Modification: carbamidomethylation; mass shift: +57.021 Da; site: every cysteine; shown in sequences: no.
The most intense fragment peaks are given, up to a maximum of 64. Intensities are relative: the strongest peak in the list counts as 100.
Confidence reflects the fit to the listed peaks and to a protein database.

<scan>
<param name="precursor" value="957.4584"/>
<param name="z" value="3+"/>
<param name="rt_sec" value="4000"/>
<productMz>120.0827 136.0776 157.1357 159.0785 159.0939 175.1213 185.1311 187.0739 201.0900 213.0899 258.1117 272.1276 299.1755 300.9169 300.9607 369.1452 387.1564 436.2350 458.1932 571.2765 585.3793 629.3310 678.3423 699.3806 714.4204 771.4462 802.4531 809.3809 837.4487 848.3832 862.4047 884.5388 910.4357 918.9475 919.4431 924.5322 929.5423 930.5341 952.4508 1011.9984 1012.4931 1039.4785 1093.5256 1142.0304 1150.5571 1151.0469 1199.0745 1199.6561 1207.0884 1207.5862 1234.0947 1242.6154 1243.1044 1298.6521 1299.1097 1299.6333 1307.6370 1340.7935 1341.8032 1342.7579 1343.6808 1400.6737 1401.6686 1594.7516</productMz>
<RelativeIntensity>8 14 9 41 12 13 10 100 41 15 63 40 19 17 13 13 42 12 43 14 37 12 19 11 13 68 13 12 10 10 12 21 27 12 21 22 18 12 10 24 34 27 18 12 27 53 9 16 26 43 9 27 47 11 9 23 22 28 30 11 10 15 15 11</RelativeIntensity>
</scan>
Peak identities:
175.1213 y1 +R
436.2350 y3 +FN
678.3423 y5 +NQ
809.3809 y6 +M
910.4357 y7 +T
1039.4785 y8 +E
1299.6333 y10 +FL
1400.6737 y11 +T
1594.7516 y13 +GH
862.4047 y14²⁺ +E
918.9475 y15²⁺ +I
1011.9984 y16²⁺ +W
1093.5256 y17²⁺ +Y
1150.5571 y18²⁺ +N
1207.0884 y19²⁺ +L
1242.6154 y20²⁺ +A
187.0739 b2 +DA
258.1117 b3 +A
387.1564 b4 +E
458.1932 b5 +A
571.2765 b6 +L
848.3832 b8 +NY
1142.0304 y18-NH3²⁺
1234.0947 y20-NH3²⁺
369.1452 b4-H2O
159.0785 a2
157.1357 AL-CO internal
185.1311 AL internal
201.0900 AE internal
272.1276 AAE internal
299.1755 ALN internal
120.0827 Imm-F
136.0776 Imm-Y
159.0939 Imm-W
919.4431 y15²⁺ isotope
1012.4931 y16²⁺ isotope
1207.5862 y19²⁺ isotope
1401.6686 y11 isotope
Candidate: DAAEALNYWIEGHTFLETMNQFNR (high, 99%)
Molecular formula: C128H184N34O40S | Precursor error: +14.1 ppm | Intensity explained: 63% | Order taken from the database: D1-A2, G12-H13, F15-L16, N20-Q21, F22-N23
Apparently also in the isolation window: LSEPDRLLPGGYVYLSDLLGEPSILR [z=3] - y5 585.3793, y6 714.4204, y7 771.4462, b8 924.5322

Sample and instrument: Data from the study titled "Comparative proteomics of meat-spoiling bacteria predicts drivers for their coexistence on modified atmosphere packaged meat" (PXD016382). Five meat-spoiling bacteria (Brochothrix thermosphacta and four lactic acid bacteria of the genera Carnobacterium and Leuconostoc) were grown in a meat simulation medium under constant aeration with air, 100% N2, 30% CO2/70% O2 or 30% CO2/70% N2. The study asks how oxygen and carbon dioxide reshape each species' proteome, using label-free quantitative proteomics of exponential-phase cells from triplicate cultures. Recorded for this sample: material: bacterial cells; medium: meat simulation medium; time: exponential growth phase. Proteolysis: trypsin. Acquisition: HCD on Q Exactive HF-X.